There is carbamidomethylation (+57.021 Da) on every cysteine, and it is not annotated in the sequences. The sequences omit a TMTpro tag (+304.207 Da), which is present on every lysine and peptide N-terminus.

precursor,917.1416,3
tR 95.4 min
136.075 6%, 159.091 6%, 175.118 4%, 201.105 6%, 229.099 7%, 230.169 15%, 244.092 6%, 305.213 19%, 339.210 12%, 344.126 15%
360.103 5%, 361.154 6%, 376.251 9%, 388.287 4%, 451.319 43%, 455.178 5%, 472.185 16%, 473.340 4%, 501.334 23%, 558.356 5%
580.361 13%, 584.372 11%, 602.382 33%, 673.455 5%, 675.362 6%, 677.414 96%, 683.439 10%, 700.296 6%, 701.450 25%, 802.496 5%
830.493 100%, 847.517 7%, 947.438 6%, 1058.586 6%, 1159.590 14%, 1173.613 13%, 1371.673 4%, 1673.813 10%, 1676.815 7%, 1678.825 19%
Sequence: PVTVEPMDQLDDEEGLPEK
Assignment confidence: very strong, 99%
Modified residues: only the fixed ones; Mass error: +0.2 ppm; Matched intensity: 81%; Bond coverage: 10 of 18; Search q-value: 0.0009; Source protein: Non-POU domain-containing octamer-binding protein (Nono, Q99K48); Neutral mass: 2748.403 Da
Peak annotations:
int. PM-CO	201.105
int. PM	229.099
int. DQ	244.092
intact tag	305.213
y3^2+	339.210
int. PMD	344.126
int. DDE	360.103
y1	451.319
int. PMDQ	472.185
a2	473.340
b2	501.334
y2	580.361
b3-H2O	584.372
b3	602.382
a4	673.455
y3	677.414
b4-H2O	683.439
int. PMDQLD	700.296
b4	701.450
a5	802.496
b5	830.493
y5	847.517
b7	1058.586
b8	1173.613
y12-H2O	1673.813

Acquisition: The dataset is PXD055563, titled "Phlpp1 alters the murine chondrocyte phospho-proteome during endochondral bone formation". Biological source: Mus musculus. Conditions of this sample: material: chondrocytes; extract: total protein (unenriched); fraction: 02. Peptides were produced with trypsin as the protease. Tandem mass spectra were obtained on Orbitrap Fusion Lumos.